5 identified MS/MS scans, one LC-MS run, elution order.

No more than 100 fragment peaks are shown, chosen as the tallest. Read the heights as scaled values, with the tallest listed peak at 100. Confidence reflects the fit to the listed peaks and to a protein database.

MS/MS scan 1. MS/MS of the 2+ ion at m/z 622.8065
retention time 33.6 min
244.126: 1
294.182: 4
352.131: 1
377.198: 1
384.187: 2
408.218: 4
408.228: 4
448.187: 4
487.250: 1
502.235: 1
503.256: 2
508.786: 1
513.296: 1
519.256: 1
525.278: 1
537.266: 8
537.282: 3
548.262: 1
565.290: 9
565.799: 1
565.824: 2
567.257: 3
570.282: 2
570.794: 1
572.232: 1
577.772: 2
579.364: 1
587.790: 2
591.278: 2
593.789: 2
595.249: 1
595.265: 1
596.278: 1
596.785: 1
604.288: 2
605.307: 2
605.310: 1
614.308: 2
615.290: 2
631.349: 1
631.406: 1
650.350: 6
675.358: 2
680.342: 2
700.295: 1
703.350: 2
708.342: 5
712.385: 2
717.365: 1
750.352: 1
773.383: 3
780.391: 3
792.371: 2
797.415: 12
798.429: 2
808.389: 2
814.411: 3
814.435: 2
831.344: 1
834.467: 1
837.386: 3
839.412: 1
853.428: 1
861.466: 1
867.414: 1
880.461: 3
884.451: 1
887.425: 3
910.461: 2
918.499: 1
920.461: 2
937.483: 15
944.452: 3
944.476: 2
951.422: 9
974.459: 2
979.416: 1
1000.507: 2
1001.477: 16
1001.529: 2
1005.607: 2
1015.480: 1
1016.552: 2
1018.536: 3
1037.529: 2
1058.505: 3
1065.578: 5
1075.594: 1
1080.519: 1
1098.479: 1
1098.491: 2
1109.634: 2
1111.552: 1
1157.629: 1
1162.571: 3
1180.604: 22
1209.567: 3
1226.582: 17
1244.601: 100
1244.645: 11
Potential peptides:
1. DKGM(ox)FLENFK (confidence 0.99)
Matched peaks: 294.182 -> y(2)+ | 408.228 -> y(3)+ | 537.266 -> y(4)+ | 650.350 -> y(5)+ | 797.415 -> y(6)+ | 944.452 -> y(7)+ | 1001.477 -> y(8)+ | 565.290 -> y(9)++ | 244.126 -> b(2)+ | 448.187 -> b(4)+ | 595.249 -> b(5)+ | 708.342 -> b(6)+ | 837.386 -> b(7)+ | 951.422 -> b(8)+ | 1098.491 -> b(9)+ | 519.256 -> y(4)-H2O+ | 780.391 -> y(6)-NH3+ | 880.461 -> y(7)-CH4SO+ | 937.483 -> y(8)-CH4SO+ | 1065.578 -> y(9)-CH4SO+ | 1111.552 -> y(9)-H2O+ | 384.187 -> b(4)-CH4SO+ | 773.383 -> b(7)-CH4SO+ | 887.425 -> b(8)-CH4SO+ | 567.257 -> a(5)+ | 680.342 -> a(6)+ | 1244.601 -> parent+ | 352.131 -> internal GM(ox)F

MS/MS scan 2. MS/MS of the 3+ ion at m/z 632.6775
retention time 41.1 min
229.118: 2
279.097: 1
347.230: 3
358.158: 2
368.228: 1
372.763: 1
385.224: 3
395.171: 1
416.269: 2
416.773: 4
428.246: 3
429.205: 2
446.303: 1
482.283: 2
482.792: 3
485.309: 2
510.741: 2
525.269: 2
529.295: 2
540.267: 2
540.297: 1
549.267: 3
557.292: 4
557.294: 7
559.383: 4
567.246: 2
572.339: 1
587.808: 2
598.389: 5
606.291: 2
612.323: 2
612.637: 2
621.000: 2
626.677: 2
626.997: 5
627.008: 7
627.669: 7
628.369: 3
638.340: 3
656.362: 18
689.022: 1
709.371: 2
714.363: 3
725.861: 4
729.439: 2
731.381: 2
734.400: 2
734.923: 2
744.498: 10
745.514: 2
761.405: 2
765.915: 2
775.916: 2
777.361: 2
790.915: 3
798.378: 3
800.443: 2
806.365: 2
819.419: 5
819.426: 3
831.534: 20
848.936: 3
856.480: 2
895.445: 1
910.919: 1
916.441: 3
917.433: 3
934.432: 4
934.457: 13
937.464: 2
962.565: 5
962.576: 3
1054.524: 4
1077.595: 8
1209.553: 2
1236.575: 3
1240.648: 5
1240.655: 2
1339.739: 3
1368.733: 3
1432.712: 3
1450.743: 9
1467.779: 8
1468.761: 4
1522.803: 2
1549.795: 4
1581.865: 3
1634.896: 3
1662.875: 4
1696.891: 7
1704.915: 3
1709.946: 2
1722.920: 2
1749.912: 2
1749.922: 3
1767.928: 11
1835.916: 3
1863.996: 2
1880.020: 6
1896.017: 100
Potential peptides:
1. KADIEVYDMSGKLVISK (confidence 0.99)
Matched peaks: 347.230 -> y(3)+ | 446.303 -> y(4)+ | 559.383 -> y(5)+ | 744.498 -> y(7)+ | 831.534 -> y(8)+ | 416.269 -> y(8)++ | 962.565 -> y(9)+ | 1077.595 -> y(10)+ | 1240.655 -> y(11)+ | 1339.739 -> y(12)+ | 1468.761 -> y(13)+ | 1581.865 -> y(14)+ | 1696.891 -> y(15)+ | 848.936 -> y(15)++ | 1767.928 -> y(16)+ | 428.246 -> b(4)+ | 557.294 -> b(5)+ | 656.362 -> b(6)+ | 819.426 -> b(7)+ | 934.457 -> b(8)+ | 1209.553 -> b(11)+ | 1450.743 -> b(13)+ | 725.861 -> b(13)++ | 1549.795 -> b(14)+ | 1662.875 -> b(15)+ | 1749.912 -> b(16)+ | 612.323 -> y(11)-NH3++ | 540.267 -> b(5)-NH3+ | 638.340 -> b(6)-H2O+ | 916.441 -> b(8)-H2O+ | 917.433 -> b(8)-NH3+ | 1432.712 -> b(13)-H2O+ | 529.295 -> a(5)+ | 628.369 -> a(6)+ | 626.677 -> parent-H2O+++ | 626.997 -> parent-NH3+++ | 1896.017 -> parent+

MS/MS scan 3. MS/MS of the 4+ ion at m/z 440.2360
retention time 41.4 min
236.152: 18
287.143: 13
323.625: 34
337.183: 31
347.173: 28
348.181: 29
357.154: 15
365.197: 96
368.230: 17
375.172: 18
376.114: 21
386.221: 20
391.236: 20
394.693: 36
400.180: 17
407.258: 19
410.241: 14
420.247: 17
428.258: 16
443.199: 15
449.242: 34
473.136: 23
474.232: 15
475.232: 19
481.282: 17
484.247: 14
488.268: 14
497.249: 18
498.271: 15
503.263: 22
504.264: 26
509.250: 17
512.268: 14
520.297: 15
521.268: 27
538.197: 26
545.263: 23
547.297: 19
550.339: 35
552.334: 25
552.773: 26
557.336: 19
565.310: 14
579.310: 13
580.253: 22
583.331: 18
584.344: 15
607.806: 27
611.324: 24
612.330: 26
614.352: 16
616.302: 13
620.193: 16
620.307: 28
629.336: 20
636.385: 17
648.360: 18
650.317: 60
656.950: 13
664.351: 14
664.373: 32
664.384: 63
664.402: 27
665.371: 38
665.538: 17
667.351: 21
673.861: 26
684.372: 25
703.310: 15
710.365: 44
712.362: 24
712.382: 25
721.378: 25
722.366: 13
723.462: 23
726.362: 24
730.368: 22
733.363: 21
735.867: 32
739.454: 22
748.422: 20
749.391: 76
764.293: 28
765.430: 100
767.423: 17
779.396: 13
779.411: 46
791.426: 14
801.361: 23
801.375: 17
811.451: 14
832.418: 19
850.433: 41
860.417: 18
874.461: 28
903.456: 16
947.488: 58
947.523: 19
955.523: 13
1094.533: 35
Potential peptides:
1. VTVNIHFPTVEDMKK (confidence 0.99)
Matched peaks: 521.268 -> y(4)+ | 650.317 -> y(5)+ | 749.391 -> y(6)+ | 850.433 -> y(7)+ | 947.488 -> y(8)+ | 616.302 -> y(10)++ | 779.411 -> y(13)++ | 664.373 -> b(6)+ | 811.451 -> b(7)+ | 503.263 -> y(4)-H2O+ | 832.418 -> y(7)-H2O+ | 607.806 -> y(10)-NH3++ | 664.351 -> y(11)-NH3++ | 733.363 -> b(13)-H2O++ | 636.385 -> a(6)+

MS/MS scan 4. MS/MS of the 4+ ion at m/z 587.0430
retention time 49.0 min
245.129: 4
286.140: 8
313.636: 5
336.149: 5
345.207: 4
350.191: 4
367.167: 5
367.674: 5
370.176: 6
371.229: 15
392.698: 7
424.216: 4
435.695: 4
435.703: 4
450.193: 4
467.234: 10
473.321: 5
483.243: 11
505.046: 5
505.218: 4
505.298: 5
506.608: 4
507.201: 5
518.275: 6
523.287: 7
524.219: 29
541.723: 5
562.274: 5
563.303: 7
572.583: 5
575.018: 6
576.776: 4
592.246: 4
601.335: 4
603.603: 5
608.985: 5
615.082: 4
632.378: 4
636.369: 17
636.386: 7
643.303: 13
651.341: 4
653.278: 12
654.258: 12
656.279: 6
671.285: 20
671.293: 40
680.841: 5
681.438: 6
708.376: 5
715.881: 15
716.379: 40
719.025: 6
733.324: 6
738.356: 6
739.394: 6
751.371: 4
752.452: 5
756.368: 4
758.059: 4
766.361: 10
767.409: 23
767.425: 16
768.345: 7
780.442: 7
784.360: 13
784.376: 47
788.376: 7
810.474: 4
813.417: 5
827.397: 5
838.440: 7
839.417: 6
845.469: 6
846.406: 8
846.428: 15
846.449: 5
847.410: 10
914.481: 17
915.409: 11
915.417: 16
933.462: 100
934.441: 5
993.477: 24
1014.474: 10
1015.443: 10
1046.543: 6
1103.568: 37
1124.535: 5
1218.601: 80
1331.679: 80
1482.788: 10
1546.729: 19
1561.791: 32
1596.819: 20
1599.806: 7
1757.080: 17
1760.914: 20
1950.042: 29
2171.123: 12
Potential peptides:
1. GHSQNFLMVLDGISEEDAVKR (confidence 0.98)
Matched peaks: 473.321 -> y(4)+ | 846.428 -> y(7)+ | 933.462 -> y(8)+ | 467.234 -> y(8)++ | 1046.543 -> y(9)+ | 1103.568 -> y(10)+ | 1218.601 -> y(11)+ | 1331.679 -> y(12)+ | 715.881 -> y(13)++ | 1561.791 -> y(14)+ | 524.219 -> b(5)+ | 671.293 -> b(6)+ | 336.149 -> b(6)++ | 784.376 -> b(7)+ | 392.698 -> b(7)++ | 915.417 -> b(8)+ | 1014.474 -> b(9)+ | 350.191 -> y(6)-H2O++ | 507.201 -> b(5)-NH3+ | 653.278 -> b(6)-H2O+ | 654.258 -> b(6)-NH3+ | 766.361 -> b(7)-H2O+ | 286.140 -> internal LDG
Probably co-isolated: YDNRPSLFMLGVGYK, 3+, precursor 587.30. Ions: 523.287 -> y(5)+ | 636.369 -> y(6)+ | 733.324 -> b(6)+ | 767.409 -> y(7)+ | 846.406 -> b(7)+ | 914.481 -> y(8)+ | 993.477 -> b(8)+ | 1596.819 -> y(14)+

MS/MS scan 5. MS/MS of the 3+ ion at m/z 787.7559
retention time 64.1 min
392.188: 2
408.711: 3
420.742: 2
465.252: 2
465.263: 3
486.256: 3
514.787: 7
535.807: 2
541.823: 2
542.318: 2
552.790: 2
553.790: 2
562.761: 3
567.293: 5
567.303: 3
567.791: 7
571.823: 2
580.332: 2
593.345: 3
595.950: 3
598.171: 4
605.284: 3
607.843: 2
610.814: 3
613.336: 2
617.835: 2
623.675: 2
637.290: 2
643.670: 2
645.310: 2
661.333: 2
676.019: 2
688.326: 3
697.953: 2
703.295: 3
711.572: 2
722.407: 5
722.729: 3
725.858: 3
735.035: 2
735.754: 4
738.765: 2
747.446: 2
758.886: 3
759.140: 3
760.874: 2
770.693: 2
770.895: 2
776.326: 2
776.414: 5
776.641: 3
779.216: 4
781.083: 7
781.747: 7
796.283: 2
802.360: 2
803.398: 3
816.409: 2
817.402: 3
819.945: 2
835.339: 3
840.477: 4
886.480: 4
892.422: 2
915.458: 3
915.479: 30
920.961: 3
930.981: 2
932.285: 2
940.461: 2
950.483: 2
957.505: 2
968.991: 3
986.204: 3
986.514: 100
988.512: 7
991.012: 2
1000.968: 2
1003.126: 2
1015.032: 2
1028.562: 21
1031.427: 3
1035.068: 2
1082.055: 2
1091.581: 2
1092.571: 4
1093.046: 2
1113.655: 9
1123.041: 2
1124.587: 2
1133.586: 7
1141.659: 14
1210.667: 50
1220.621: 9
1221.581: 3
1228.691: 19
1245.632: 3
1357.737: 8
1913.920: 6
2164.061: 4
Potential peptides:
1. LAASEKSEVIISFPNSEGILEK (confidence 0.90)
Matched peaks: 986.514 -> y(9)+ | 1133.586 -> y(10)+ | 567.293 -> y(10)++ | 1220.621 -> y(11)+ | 610.814 -> y(11)++ | 1124.587 -> y(21)++ | 816.409 -> b(8)+ | 408.711 -> b(8)++ | 915.479 -> b(9)+ | 1028.562 -> b(10)+ | 514.787 -> b(10)++ | 1141.659 -> b(11)+ | 1228.691 -> b(12)+ | 542.318 -> y(5)-NH3+ | 1210.667 -> b(12)-H2O+ | 1357.737 -> b(13)-H2O+ | 1113.655 -> a(11)+ | 781.747 -> parent-H2O+++ | 567.791 -> y(10)++ isotope

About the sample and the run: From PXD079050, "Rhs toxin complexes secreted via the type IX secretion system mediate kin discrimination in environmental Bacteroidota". Material from Chryseobacterium nematophagum was analysed. Sample details: material: culture supernatant (secreted proteins); genotype: wild type; time: overnight culture; extract: TCA precipitation. Digestion was done with trypsin. The mass spectrometer was timsTOF HT.